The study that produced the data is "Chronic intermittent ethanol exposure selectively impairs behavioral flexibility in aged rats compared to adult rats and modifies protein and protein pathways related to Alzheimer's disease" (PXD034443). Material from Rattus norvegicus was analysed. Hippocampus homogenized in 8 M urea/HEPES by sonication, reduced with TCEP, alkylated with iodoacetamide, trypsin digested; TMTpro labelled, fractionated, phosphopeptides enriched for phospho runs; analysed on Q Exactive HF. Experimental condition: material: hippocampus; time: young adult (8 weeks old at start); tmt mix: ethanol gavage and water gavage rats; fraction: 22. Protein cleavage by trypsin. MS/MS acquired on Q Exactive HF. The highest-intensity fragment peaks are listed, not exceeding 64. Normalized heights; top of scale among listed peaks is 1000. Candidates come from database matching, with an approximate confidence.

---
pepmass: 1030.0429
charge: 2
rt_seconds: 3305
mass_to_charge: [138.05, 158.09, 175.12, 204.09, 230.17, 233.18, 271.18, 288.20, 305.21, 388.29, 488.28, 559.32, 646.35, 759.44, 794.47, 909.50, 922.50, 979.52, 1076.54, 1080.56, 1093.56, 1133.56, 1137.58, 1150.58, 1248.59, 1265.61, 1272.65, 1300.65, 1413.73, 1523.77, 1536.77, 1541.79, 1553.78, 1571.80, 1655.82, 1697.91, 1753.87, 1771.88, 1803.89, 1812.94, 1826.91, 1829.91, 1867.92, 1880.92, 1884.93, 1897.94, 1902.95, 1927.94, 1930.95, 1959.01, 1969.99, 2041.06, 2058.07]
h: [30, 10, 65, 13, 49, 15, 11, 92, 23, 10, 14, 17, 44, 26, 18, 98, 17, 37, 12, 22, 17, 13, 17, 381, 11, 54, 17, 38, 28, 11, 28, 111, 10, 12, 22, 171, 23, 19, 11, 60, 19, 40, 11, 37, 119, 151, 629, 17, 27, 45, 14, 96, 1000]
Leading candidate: VFDK(+304.21)DGNGYISAAELR - 0.99
Molecular formula: C85[13C]7H144N22[15N]2O29
Calculated monoisotopic mass: 2058.0707 Da
Mass error: +0.3 ppm
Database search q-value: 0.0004
Neutral mass: 2058.071 Da
Order not fixed by the main ion series: V1-F2, A13-E14
Ions assigned: 175.12 y1; 288.20 y2; 488.28 y4; 559.32 y5; 646.35 y6; 759.44 y7; 922.50 y8; 979.52 y9; 1093.56 y10; 1150.58 y11; 1265.61 y12; 1697.91 y13; 1812.94 y14; 794.47 b4; 909.50 b5; 1080.56 b7; 1137.58 b8; 1300.65 b9; 1413.73 b10; 1571.80 b12; 1771.88 b14; 158.09 y1-17; 271.18 y2-17; 1076.54 y10-17; 1133.56 y11-17; 1248.59 y12-17; 1553.78 b12-18; 1753.87 b14-18; 1272.65 a9; 305.21 whole tag